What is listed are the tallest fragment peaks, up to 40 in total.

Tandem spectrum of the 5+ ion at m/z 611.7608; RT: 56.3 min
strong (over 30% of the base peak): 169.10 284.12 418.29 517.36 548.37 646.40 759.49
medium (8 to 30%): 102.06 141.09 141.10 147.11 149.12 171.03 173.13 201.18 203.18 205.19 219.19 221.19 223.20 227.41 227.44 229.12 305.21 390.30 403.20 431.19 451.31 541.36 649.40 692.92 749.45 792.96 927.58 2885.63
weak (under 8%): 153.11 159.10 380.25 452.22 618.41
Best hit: (+304.21)-IVELPAPADFLSLSSETK(+304.21)PK(+304.21), 99%
Elemental formula: C119[13C]21H232N31[15N]3O40 | Theoretical neutral mass: 3053.7781 Da | Mass error: -3.4 ppm | Matched intensity: 71% | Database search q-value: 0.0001 | Protein's organism: Capra hircus | Measured neutral mass: 3053.768 Da | Order taken from the database: P5-A6, P7-L11, S15-E16, T17-K18
Ion assignments: 451.31 y1, 548.37 y2, 541.36 y4++, 649.40 y6++, 692.92 y7++, 749.45 y8++, 792.96 y9++, 418.29 b1, 517.36 b2, 646.40 b3, 759.49 b4, 927.58 b6, 390.30 a1, 618.41 a3, 141.10 int(PA-CO), 169.10 int(PA), 284.12 int(PAD), 431.19 int(PADF), 102.06 imm E, 305.21 tag ion

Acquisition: The sample material stems from Capra hircus. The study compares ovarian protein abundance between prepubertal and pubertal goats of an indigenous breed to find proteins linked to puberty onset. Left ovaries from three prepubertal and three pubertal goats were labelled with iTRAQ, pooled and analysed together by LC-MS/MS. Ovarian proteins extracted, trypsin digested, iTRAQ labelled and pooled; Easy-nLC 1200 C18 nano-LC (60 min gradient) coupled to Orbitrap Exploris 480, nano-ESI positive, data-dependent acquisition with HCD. Recorded for this sample: strain: Anhui white goat; material: ovary; itraq mix: prepubertal and pubertal ovaries. Proteolysis was carried out with trypsin.